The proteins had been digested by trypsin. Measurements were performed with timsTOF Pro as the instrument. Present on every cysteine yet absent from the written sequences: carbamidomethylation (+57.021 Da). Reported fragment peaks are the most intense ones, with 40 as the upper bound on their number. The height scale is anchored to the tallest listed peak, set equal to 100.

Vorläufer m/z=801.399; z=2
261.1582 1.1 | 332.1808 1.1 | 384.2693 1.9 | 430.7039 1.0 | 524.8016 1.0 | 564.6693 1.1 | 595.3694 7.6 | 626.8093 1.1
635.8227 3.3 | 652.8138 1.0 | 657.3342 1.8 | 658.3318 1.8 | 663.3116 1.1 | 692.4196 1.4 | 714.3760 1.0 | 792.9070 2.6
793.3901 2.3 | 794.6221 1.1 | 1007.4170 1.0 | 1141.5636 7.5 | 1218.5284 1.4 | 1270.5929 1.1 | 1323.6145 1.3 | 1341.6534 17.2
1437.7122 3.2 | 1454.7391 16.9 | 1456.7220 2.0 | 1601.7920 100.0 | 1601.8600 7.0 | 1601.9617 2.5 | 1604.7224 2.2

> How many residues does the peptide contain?
The peptide has 14 residues.

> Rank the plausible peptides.
VRKPNPGNYDEALE
Estimated probability: 99%

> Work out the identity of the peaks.
332.1808 is y3, 384.2693 is b3, 595.3694 is b5, 626.8093 is b11-H2O^2+, 635.8227 is b11^2+, 692.4196 is b6, 1007.4170 is y9, 1141.5636 is b10, 1218.5284 is y11, 1270.5929 is b11, 1341.6534 is b12, 1437.7122 is b13-NH3, 1454.7391 is b13, 1601.7920 is parent

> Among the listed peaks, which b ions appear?
b3, b5, b6, b10, b11, b12 and b13.

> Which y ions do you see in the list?
y3, y9 and y11.

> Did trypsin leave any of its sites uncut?
1: after R2.